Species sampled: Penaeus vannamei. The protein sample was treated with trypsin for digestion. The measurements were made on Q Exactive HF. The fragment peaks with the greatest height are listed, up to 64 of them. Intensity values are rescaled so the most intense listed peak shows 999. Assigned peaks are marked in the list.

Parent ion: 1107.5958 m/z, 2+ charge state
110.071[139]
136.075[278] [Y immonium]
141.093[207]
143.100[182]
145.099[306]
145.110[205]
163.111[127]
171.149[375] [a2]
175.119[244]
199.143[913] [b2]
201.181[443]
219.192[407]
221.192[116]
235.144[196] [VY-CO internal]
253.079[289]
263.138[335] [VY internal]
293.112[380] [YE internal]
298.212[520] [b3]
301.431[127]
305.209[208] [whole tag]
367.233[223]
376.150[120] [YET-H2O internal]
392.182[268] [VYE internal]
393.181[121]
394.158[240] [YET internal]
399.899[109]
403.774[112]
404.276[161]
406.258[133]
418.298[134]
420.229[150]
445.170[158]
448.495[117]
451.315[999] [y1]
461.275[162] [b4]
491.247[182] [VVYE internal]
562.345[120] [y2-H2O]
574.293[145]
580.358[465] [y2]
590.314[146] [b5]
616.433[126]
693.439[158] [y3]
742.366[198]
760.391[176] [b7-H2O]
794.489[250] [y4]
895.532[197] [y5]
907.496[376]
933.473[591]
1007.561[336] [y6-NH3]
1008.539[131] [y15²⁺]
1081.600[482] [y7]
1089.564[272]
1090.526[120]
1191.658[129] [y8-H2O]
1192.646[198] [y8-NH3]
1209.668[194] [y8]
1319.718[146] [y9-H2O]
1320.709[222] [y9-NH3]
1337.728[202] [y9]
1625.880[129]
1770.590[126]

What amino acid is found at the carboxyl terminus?
Lysine, written K.

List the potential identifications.
1) VVVYETSVQQGETTIEK(itraq8) | 99%

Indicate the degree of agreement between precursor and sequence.
Theory gives m/z 1107.5940; the error is then +1.6 ppm.

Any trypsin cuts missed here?
None were missed.